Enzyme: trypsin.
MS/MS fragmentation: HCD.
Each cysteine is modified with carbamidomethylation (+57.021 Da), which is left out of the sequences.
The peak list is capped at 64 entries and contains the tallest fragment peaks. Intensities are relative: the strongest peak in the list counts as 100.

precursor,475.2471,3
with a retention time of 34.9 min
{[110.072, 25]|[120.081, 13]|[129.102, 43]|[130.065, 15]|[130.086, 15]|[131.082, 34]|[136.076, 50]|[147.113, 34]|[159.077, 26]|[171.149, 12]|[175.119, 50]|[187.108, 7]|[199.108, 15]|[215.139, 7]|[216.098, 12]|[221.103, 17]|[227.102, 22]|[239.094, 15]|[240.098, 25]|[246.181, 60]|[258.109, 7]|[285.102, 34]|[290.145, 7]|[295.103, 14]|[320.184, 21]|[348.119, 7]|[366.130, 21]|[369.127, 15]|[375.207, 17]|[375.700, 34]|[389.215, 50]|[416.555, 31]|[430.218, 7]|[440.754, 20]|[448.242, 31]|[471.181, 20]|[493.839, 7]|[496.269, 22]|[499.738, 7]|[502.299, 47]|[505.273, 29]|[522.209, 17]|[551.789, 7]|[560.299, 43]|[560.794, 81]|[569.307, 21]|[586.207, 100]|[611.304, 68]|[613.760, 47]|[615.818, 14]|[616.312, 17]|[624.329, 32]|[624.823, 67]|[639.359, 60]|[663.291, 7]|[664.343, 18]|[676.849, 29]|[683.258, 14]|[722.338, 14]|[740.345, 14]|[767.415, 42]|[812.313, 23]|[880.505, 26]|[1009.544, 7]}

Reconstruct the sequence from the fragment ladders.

Taking the precursor at m/z 475.2471 with its charge of 3+, we get a neutral mass of 1422.719 Da.

Series: y; read from: C-terminus; start: water plus a proton (19.018):
y1 175.119: +156.101 = R
y2 290.145: +115.026 = a gap consistent with D
y3 389.215: +99.070 = V
y4 502.299: +113.084 = L/I
y5 639.359: +137.060 = H
y6 767.415: +128.056 = Q
y7 880.505: +113.090 = L/I
y8 1009.544: +129.039 = E
The gap from the last y ion to the whole peptide (MH+) is 414.18, which corresponds to an unassigned stretch

Combined: [gap 414.18]ELQHLV[gap 115.026]R. These steps give only the mass of each gap. Mass does not tell L from I, so L stands for either.

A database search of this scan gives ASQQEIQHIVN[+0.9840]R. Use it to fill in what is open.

The gap of 414.18 is ASQQ, calculated 414.186.
The gap of 115.026 is N[+0.9840], calculated 115.027.
Calculated mass 1422.722 Da; observed 1422.719 Da.

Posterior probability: 0.99
Fragment ions: 175.119 y1, 290.145 y2, 389.215 y3, 502.299 y4, 639.359 y5, 320.184 y5 2+, 767.415 y6, 880.505 y7, 440.754 y7 2+, 1009.544 y8, 505.273 y8 2+, 569.307 y9 2+, 676.849 y11 2+, 159.077 b2, 375.700 y6-NH3 2+, 496.269 y8-H2O 2+, 560.299 y9-H2O 2+, 560.794 y9-NH3 2+, 624.329 y10-H2O 2+, 624.823 y10-NH3 2+, 616.312 b11-H2O 2+, 131.082 a2, 216.098 internal SQ, 240.098 internal QE-H2O, 258.109 internal QE, 110.072 immonium H